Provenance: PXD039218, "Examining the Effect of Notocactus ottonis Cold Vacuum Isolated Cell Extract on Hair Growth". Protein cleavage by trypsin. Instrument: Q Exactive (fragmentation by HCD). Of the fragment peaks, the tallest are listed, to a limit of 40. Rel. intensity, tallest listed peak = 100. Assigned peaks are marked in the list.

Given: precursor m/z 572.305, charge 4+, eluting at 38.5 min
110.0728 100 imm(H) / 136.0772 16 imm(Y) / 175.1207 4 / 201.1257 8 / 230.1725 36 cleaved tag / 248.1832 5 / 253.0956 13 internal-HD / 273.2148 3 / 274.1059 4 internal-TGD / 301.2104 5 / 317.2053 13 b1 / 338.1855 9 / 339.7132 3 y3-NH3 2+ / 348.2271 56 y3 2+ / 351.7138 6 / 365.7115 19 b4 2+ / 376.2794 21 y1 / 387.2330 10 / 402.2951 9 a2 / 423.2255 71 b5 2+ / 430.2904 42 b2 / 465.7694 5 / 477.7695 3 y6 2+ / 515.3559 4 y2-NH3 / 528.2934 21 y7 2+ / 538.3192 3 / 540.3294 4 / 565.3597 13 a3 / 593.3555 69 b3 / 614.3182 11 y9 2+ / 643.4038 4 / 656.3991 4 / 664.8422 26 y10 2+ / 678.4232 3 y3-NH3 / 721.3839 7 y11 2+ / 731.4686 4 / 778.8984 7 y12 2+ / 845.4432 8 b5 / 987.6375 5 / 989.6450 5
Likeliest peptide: [TMT6plex]-SLYHDITGDTSGDYRK[TMT6plex] - very strong
Modified residues: a TMT 6/10/11-plex tag on the N-terminus and a TMT 6/10/11-plex tag on K16; Elemental formula: C94[13C]8H158N24[15N]2O33; Calculated mass: 2285.1694 Da; Intensity explained: 87%; Cleavages seen: 11 of 15; Residues whose order the peaks leave open: G8-D9, S11-D13, Y14-R15